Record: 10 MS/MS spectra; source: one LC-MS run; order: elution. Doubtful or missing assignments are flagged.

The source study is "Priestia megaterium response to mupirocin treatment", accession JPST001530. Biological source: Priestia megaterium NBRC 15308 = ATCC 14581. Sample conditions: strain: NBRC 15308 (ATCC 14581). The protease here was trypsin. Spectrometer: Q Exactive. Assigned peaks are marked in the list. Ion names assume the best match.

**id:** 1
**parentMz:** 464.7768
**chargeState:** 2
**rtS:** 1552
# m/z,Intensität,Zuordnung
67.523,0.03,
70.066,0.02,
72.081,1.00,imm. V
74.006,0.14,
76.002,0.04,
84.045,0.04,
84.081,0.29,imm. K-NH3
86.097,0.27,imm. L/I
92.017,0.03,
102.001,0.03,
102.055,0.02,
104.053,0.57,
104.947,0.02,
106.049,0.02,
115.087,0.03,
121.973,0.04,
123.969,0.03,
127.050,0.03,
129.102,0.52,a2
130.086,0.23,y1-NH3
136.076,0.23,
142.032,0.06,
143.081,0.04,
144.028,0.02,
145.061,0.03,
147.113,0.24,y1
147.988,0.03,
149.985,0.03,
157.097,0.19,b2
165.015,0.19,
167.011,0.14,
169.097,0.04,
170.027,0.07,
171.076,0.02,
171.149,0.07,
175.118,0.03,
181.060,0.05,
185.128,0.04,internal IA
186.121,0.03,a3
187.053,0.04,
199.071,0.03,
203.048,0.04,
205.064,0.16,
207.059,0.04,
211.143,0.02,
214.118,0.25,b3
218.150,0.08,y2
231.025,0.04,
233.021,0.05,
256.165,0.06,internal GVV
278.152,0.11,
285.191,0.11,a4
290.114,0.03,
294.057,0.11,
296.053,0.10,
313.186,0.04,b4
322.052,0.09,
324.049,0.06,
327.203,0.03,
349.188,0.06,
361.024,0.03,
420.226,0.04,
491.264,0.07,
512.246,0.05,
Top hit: VGGVVIADAK
Probability correct: 98%
Modifications: none
Error: +0.1 ppm
Intensity explained: 50%
Protein match: Acceptor oxidoreductase, alpha subunit (BG04_1031, A0A0B6ARH1)
Precursor neutral mass: 927.539 Da
Residues the ladder does not order: V1-G2, V5-D8

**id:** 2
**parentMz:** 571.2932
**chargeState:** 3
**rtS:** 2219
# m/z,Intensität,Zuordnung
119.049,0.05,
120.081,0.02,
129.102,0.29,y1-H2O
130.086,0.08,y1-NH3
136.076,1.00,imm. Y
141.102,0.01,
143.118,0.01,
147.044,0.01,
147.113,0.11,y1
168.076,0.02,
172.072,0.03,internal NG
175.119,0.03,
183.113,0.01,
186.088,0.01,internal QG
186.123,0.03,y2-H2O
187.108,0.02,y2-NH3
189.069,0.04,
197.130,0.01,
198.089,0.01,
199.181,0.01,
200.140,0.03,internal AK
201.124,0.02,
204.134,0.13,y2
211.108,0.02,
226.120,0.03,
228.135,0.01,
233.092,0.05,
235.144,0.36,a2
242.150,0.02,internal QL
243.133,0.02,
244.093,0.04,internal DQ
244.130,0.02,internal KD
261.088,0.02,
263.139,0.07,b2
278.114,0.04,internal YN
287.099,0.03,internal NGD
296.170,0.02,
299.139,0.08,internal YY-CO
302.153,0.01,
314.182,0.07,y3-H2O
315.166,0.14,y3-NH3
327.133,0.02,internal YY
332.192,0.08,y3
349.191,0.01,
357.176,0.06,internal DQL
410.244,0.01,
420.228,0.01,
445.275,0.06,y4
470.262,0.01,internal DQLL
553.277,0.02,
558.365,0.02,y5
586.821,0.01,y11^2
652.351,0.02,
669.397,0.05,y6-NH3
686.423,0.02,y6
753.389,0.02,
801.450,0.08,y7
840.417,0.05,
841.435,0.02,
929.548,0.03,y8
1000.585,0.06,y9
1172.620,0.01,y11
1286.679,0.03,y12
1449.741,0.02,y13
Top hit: VYYNGDAKDQLLQGK
Probability correct: 99%
Modifications: none
Error: +0.0 ppm
Intensity explained: 84%
Protein match: Ketol-acid reductoisomerase (NADP(+)) (ilvC, A0A0B6AX74)
Precursor neutral mass: 1710.858 Da
Residues the ladder does not order: V1-Y2, G5-D6

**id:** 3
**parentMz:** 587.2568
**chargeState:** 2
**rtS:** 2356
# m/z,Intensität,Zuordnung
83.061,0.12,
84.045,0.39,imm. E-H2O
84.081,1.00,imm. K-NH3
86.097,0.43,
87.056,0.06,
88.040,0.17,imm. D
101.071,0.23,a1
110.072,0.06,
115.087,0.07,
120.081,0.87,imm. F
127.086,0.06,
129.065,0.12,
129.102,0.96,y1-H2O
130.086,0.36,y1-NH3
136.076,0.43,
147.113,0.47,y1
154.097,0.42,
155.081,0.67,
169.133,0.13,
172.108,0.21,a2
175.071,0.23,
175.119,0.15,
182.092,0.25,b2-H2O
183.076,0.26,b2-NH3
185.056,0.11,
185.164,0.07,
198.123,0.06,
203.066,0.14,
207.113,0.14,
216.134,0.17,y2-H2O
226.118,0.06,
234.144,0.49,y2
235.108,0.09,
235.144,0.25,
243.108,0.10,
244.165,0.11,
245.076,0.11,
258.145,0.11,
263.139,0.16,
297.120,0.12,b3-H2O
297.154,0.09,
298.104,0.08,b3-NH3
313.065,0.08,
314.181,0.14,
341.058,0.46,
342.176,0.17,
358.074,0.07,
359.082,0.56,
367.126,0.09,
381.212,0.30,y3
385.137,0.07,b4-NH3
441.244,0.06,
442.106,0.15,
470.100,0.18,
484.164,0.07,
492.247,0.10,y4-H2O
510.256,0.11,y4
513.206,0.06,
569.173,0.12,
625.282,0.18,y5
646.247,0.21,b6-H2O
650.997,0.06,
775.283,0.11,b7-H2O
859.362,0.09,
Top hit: QADSFDEFSK
Probability correct: 99%
Modifications: none
Error: +0.4 ppm
Intensity explained: 51%
Protein match: Uncharacterized protein (BG04_119, A0A0B6AH71)
Precursor neutral mass: 1172.499 Da
Residues the ladder does not order: Q1-F5

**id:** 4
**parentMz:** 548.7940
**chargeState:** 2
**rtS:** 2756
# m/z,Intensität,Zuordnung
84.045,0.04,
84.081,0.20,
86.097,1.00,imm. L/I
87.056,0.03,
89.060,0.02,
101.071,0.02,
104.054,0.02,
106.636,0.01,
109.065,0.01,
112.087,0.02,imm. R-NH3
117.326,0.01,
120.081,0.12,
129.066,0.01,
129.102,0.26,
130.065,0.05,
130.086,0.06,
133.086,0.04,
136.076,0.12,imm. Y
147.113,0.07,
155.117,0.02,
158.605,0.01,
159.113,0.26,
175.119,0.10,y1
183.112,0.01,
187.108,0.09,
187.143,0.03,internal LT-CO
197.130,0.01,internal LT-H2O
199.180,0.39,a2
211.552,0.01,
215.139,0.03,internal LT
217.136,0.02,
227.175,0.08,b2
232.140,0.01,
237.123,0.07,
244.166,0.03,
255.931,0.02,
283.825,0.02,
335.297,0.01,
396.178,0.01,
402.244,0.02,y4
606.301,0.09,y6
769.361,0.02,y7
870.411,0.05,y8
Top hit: ILTYCTGGIR
Probability correct: 98%
Modifications: none
Error: -1.1 ppm
Intensity explained: 56%
Protein match: tRNA uridine(34) hydroxylase (trhO, A0A0B6ASJ2)
Precursor neutral mass: 1095.573 Da
Residues the ladder does not order: C5-T6, G7-I9

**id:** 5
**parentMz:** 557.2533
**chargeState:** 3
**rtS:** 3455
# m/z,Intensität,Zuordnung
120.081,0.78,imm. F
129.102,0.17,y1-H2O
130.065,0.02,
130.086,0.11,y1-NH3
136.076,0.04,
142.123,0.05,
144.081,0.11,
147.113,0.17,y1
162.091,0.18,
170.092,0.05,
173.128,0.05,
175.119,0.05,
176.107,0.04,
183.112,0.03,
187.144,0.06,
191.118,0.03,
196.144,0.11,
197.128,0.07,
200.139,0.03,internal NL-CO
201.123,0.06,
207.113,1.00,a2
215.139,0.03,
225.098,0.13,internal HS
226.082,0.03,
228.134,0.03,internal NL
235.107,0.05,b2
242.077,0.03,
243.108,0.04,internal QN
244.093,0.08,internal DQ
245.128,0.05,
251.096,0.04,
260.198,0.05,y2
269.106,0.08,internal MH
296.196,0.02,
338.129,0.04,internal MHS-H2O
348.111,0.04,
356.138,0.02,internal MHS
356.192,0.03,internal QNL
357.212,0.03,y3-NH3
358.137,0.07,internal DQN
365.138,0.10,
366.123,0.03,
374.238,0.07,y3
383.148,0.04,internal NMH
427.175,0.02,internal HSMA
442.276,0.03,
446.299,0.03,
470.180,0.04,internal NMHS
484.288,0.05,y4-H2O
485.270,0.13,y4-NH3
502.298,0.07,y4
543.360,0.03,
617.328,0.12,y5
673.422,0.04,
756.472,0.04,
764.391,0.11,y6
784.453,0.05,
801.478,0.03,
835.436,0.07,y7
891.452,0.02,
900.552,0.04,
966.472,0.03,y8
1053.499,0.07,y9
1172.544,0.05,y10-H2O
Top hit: SFNMHSMAFDQNLK
Probability correct: 99%
Modifications: none
Error: -0.5 ppm
Intensity explained: 70%
Protein match: D-3-phosphoglycerate dehydrogenase (BG04_4795, A0A0B6AKI6)
Precursor neutral mass: 1668.738 Da
Residues the ladder does not order: S1-F2, N3-H5

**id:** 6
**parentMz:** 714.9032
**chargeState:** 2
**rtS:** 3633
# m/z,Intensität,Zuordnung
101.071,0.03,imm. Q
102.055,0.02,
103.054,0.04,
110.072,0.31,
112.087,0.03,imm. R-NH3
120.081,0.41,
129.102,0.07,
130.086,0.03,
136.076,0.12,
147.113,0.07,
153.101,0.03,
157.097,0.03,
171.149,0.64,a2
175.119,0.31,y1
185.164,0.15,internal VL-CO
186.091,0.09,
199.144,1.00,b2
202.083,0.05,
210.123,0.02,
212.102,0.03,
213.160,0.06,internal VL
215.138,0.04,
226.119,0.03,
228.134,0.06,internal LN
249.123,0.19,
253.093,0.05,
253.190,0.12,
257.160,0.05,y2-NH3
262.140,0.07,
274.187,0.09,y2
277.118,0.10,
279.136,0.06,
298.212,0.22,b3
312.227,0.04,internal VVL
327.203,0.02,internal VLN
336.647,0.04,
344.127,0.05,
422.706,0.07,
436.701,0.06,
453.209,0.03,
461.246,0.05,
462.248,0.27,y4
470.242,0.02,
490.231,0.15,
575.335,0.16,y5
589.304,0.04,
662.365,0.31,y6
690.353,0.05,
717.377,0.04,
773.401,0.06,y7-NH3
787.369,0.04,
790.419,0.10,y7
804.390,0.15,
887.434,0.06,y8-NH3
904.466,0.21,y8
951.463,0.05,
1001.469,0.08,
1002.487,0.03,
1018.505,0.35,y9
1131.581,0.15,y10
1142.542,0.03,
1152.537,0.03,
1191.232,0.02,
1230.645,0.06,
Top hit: VVVLNNQSLGMVR
Probability correct: 99%
Modifications: none
Error: -0.0 ppm
Intensity explained: 59%
Protein match: Acetolactate synthase (ilvB, A0A0B6ALG4)
Precursor neutral mass: 1427.792 Da
Residues the ladder does not order: G10-M11

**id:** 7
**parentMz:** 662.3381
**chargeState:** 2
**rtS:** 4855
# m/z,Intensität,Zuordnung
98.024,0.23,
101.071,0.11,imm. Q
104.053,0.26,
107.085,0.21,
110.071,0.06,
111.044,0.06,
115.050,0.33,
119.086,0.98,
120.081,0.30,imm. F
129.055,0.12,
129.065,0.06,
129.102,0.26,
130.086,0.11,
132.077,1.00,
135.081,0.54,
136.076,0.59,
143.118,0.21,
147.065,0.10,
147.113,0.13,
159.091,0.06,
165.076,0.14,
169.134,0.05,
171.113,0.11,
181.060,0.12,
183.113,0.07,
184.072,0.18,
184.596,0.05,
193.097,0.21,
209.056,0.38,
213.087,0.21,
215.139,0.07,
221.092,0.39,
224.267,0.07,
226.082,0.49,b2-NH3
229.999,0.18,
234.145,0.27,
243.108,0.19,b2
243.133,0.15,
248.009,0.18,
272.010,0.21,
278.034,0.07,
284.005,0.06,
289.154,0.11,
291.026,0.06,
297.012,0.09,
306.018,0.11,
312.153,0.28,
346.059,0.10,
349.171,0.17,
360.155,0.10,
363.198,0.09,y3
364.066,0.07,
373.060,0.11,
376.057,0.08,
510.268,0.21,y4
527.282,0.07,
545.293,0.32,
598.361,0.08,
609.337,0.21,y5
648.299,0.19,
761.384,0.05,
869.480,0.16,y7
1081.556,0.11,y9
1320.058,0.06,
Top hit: NQPDFLVFSTR
Probability correct: 90%
Modifications: none
Error: -0.2 ppm
Intensity explained: 15%
Protein match: Lipase family protein (BG04_3382, A0A0B6ACR1)
Precursor neutral mass: 1322.662 Da
Residues the ladder does not order: N1-Q2, P3-D4, F5-L6, S9-R11

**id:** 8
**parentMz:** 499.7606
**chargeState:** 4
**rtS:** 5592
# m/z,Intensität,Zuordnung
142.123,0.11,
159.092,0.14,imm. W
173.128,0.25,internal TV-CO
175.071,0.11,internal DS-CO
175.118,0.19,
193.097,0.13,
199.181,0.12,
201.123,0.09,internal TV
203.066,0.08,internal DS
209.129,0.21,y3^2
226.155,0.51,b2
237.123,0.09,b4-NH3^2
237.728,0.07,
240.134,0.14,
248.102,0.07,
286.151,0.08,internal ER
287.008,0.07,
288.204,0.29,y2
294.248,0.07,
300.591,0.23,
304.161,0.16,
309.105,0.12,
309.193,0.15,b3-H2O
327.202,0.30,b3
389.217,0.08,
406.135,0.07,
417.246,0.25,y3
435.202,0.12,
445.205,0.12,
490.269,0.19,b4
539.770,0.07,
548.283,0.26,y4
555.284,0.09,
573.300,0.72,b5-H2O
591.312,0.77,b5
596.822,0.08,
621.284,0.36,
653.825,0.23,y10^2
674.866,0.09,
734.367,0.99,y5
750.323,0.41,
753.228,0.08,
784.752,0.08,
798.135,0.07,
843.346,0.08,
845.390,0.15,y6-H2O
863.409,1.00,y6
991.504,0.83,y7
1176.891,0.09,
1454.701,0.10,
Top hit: KPTYTVDSLKEWMERI
Probability correct: 98%
Modifications: none
Error: -0.1 ppm
Intensity explained: 69%
Protein match: Acid sugar phosphatase (BG04_1969, A0A0B6AI19)
Precursor neutral mass: 1995.013 Da
Residues the ladder does not order: K1-P2, D7-L9, R15-I16

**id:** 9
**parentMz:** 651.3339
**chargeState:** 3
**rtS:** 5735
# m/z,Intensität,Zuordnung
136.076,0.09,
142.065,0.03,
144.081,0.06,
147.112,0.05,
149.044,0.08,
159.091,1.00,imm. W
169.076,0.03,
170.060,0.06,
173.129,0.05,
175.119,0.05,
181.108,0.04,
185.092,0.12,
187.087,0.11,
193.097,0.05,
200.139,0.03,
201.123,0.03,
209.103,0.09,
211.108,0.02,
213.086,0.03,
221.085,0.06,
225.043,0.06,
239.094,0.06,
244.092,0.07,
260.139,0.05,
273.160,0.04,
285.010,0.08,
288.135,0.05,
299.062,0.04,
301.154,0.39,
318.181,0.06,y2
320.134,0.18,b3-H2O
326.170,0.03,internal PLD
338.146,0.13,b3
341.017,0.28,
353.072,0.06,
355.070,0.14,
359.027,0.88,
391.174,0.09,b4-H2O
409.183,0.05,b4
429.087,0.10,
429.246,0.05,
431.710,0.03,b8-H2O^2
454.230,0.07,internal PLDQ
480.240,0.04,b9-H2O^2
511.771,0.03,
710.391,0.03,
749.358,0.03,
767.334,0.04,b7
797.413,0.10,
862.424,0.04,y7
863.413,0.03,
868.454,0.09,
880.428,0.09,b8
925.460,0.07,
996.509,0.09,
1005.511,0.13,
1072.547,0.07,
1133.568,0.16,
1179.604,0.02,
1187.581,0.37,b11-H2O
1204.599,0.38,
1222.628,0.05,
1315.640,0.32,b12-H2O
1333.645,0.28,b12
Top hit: EAHASDRLPLDQVTTWI
Probability correct: 90%
Modifications: none
Error: -0.0 ppm
Intensity explained: 37%
Protein match: Putative NAD(P)H nitroreductase yodC (BG04_3605, A0A0B6AE56)
Precursor neutral mass: 1950.980 Da
Residues the ladder does not order: E1-H3, S5-R7, P9-L10, D11-Q12, V13-T15, W16-I17

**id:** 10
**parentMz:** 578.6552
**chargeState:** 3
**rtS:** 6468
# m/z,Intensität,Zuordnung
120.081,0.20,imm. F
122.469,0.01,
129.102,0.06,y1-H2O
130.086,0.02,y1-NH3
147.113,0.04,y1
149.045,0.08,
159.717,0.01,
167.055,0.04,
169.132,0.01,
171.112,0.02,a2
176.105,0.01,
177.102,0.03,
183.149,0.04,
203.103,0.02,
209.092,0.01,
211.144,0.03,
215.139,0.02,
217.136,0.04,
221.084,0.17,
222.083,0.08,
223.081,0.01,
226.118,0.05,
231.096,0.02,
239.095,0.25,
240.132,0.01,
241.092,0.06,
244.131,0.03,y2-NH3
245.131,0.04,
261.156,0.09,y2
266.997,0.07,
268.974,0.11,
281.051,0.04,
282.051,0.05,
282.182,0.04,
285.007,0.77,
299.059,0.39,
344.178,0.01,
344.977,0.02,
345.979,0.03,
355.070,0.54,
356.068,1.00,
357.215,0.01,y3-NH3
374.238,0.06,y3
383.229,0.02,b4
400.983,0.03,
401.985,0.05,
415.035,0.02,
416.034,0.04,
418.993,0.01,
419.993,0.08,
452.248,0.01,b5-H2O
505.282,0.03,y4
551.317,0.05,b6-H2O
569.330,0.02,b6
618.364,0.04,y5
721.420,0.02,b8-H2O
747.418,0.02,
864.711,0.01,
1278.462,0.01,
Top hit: TPLASVLGFTELMLNK
Probability correct: 60%
Not ruled out: TPLASVLGFTEIMLNK (30%)
Precursor neutral mass: 1732.944 Da